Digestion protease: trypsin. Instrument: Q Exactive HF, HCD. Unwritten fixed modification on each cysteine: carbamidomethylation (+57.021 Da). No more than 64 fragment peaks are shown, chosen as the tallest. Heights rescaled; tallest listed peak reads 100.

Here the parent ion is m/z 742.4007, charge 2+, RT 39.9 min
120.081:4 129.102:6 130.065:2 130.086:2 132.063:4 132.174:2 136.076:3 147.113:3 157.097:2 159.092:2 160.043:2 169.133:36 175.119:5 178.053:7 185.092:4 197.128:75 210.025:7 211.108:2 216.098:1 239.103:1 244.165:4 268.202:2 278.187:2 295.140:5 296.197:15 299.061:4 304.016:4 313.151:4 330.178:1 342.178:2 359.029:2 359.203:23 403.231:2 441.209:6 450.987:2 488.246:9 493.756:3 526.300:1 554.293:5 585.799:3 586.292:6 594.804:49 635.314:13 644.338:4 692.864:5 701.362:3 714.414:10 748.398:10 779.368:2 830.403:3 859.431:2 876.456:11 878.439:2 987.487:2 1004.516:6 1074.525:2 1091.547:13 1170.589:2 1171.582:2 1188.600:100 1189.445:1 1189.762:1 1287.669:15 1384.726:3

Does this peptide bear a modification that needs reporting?
No modifications to list.

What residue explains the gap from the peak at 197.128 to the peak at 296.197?
gap=99.069; residue=valine (V); residue mass=99.068

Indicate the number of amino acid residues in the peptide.
Residues: 13.

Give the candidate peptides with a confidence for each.
VPVPSQQLFEPSR [firm, 99%]

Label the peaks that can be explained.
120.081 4 immonium F
129.102 6 unknown
130.065 2 unknown
130.086 2 unknown
132.063 4 unknown
132.174 2 unknown
136.076 3 unknown
147.113 3 unknown
157.097 2 internal PS-CO
159.092 2 unknown
160.043 2 unknown
169.133 36 a(2)
175.119 5 y(1)
178.053 7 unknown
185.092 4 internal PS
197.128 75 b(2)
210.025 7 unknown
211.108 2 unknown
216.098 1 internal SQ
239.103 1 unknown
244.165 4 unknown
268.202 2 a(3)
278.187 2 b(3)-H2O
295.140 5 internal PSQ-H2O
296.197 15 b(3)
299.061 4 unknown
304.016 4 unknown
313.151 4 internal PSQ
330.178 1 unknown
342.178 2 y(3)-NH3
359.029 2 unknown
359.203 23 y(3)
403.231 2 unknown
441.209 6 internal PSQQ
450.987 2 unknown
488.246 9 y(4)
493.756 3 y(8)-H2O 2+
526.300 1 unknown
554.293 5 internal PSQQL
585.799 3 y(10)-H2O 2+
586.292 6 y(10)-NH3 2+
594.804 49 y(10) 2+
635.314 13 y(5)
644.338 4 y(11) 2+
692.864 5 y(12) 2+
701.362 3 internal PSQQLF
714.414 10 unknown
748.398 10 y(6)
779.368 2 unknown
830.403 3 unknown
859.431 2 y(7)-NH3
876.456 11 y(7)
878.439 2 unknown
987.487 2 y(8)-NH3
1004.516 6 y(8)
1074.525 2 y(9)-NH3
1091.547 13 y(9)
1170.589 2 y(10)-H2O
1171.582 2 y(10)-NH3
1188.600 100 y(10)
1189.445 1 unknown
1189.762 1 unknown
1287.669 15 y(11)
1384.726 3 y(12)

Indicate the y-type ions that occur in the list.
y1, y3, y4, y5, y6, y7, y8, y9, y10, y11 and y12.

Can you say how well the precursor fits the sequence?
Referenced to the computed m/z of 742.3988, the error is +2.5 ppm.